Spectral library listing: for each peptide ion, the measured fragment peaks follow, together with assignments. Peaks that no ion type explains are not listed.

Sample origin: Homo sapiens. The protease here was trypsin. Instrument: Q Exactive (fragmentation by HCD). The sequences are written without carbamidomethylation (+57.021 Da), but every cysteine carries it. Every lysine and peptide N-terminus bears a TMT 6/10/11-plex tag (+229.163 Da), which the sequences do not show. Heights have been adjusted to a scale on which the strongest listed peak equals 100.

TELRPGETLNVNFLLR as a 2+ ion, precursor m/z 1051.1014
<peaks>
158.092/9.88 = y1-NH3
175.119/61.24 = y1
230.170/28.48 = cleaved tag
271.177/13.38 = y2-NH3
331.219/5.73 = b1
460.261/41.42 = b2
573.345/13.53 = b3
670.873/25.42 = b10^2
712.421/34.30 = b4-NH3
720.407/15.39 = b11^2
729.446/20.08 = b4
777.427/78.48 = b12^2
821.477/35.87 = y14^2
850.965/39.78 = b13^2
907.504/26.79 = b14^2
964.039/12.83 = b15^2
1012.565/11.46 = b7
1042.093/23.92 = prec-H2O^2
1042.590/100.00 = prec-NH3^2
1089.639/23.98 = y9
1340.734/10.56 = b10
1372.759/88.51 = y12
1511.831/9.11 = y13-NH3
</peaks>
Conf.: 99%

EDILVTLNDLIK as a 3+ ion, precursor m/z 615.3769
<peaks>
183.113/5.33 = internal VT-H2O
187.144/7.48 = internal TL-CO
201.124/5.45 = internal VT
215.140/5.27 = internal TL
230.077/5.57 = internal ND
230.170/37.84 = cleaved tag
343.161/7.44 = internal LND
376.276/100.00 = y1
474.241/43.12 = b2
489.361/68.60 = y2
587.324/60.06 = b3
602.445/17.96 = y3
700.408/82.37 = b4
799.477/35.67 = b5
831.517/6.32 = y5
882.513/32.35 = b6-H2O
900.520/10.35 = b6
</peaks>
Conf.: 99%

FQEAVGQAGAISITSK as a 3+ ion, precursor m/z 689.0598
<peaks>
173.129/8.56 = internal IS-CO
186.087/18.08 = internal GQ
200.103/6.17 = internal QA
201.123/6.27 = internal IS
230.170/47.31 = cleaved tag
257.124/8.87 = internal GQA
285.155/7.84 = internal VGQ
376.276/46.07 = y1
377.239/7.89 = b1
463.308/50.29 = y2
505.295/9.20 = b2
564.355/91.41 = y3
606.345/5.33 = a3
634.340/38.28 = b3
677.383/6.00 = a4
677.440/26.44 = y4
705.377/100.00 = b4
764.471/67.72 = y5
776.450/8.95 = a5
786.435/5.56 = b5-H2O
804.445/68.36 = b5
861.466/27.56 = b6
877.556/12.83 = y6
989.525/22.42 = b7
1005.611/7.24 = y8
1060.564/10.22 = b8
1117.584/15.91 = b9
1188.622/21.83 = b10
</peaks>
Conf.: 99%

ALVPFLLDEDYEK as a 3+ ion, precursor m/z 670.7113
<peaks>
120.081/4.18 = Imm-F
136.076/9.36 = Imm-Y
201.123/3.80 = internal LD-CO
217.081/4.76 = internal DE-CO
217.134/5.13 = internal PF-CO
229.118/6.97 = internal LD
230.170/24.57 = cleaved tag
245.076/7.89 = internal DE
245.128/7.06 = internal PF
273.212/3.90 = a1
301.207/14.86 = b1
342.202/3.32 = internal LLD
358.210/4.51 = internal PFL
360.104/5.45 = internal DED
376.275/43.43 = y1
386.296/7.00 = a2
414.291/47.78 = b2
485.364/7.95 = a3
487.307/5.46 = y2-H2O
505.318/29.03 = y2
513.359/100.00 = b3
586.322/2.99 = internal PFLLD
610.411/5.95 = b4
668.381/23.33 = y3
729.484/13.57 = a5
757.480/58.84 = b5
783.407/17.15 = y4
842.569/5.68 = a6
870.563/18.37 = b6
894.437/3.91 = y5-H2O
912.448/7.52 = y5
1027.476/10.65 = y6
1140.557/1.59 = y7
</peaks>
Conf.: 99%

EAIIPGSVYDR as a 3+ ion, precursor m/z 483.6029
<peaks>
136.076/8.97 = Imm-Y
155.082/10.58 = internal PG
158.092/2.52 = y1-NH3
175.119/32.47 = y1
224.103/2.94 = internal PGS-H2O
230.170/28.61 = cleaved tag
242.113/8.32 = internal PGS
273.119/2.46 = y2-NH3
331.218/5.94 = a1
359.212/29.27 = b1
397.196/2.80 = y7^2
402.255/16.72 = a2
430.250/100.00 = b2
436.182/6.27 = y3-NH3
453.210/11.53 = y3
515.340/21.40 = a3
543.334/88.62 = b3
552.277/8.47 = y4
628.423/2.67 = a4
639.310/13.57 = y5
656.418/16.22 = b4
678.318/4.63 = y6-H2O
696.331/47.85 = y6
793.385/33.76 = y7
</peaks>
Conf.: 99%

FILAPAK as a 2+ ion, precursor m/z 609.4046
<peaks>
230.170/100.00 = cleaved tag
349.244/14.67 = a1
376.276/22.63 = y1
377.238/35.06 = b1
490.323/29.88 = b2
544.365/52.88 = y3
603.407/33.94 = b3
615.403/18.49 = y4
674.443/21.65 = b4
728.487/13.62 = y5
841.567/7.53 = y6
</peaks>
Conf.: 99%